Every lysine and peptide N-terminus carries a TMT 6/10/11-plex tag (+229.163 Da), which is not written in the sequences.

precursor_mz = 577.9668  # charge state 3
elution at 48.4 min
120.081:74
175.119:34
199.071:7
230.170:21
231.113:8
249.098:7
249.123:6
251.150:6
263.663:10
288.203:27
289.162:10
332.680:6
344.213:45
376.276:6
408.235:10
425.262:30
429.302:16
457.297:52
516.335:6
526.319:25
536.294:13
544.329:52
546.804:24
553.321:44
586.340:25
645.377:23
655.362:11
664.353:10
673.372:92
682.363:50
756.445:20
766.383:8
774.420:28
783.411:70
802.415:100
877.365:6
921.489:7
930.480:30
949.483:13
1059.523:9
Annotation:
- 175.119: y1 +R
- 288.203: y2 +L
- 425.262: y3 +H
- 553.321: y4 +Q
- 682.363: y5 +E
- 783.411: y6 +T
- 930.480: y7 +F
- 1059.523: y8 +E
- 344.213: b1 +N
- 457.297: b2 +L
- 544.329: b3 +S
- 673.372: b4 +E
- 802.415: b5 +E
- 949.483: b6 +F
- 408.235: y3-NH3
- 536.294: y4-NH3
- 664.353: y5-H2O
- 332.680: y5-H2O^2
- 766.383: y6-NH3
- 526.319: b3-H2O
- 655.362: b4-H2O
- 429.302: a2
- 516.335: a3
- 645.377: a4
- 774.420: a5
- 921.489: a6
- 231.113: int(FT-H2O)
- 249.123: int(FT)
- 251.150: int(HL)
- 120.081: Imm-F
- 230.170: cleaved tag
Possible sequences:
- NLSEEFTEQHLR, 99%
Molecular formula: C72[13C]4H119N20[15N]O25; Calculated monoisotopic mass: 1730.8791 Da; Matched intensity: 89%; Cleavages seen: 11 of 11; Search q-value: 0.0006; Neutral mass: 1730.879 Da

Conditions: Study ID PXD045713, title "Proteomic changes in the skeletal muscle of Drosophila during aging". Sample from Drosophila melanogaster. Sample details: run type: fraction series; strain: w1118; material: thorax (skeletal muscle), male; mixed conditions: age 1 week and 8 weeks; fraction: 7. Proteins were digested with trypsin. The mass spectrometer used was Orbitrap Fusion, with HCD as the fragmentation method.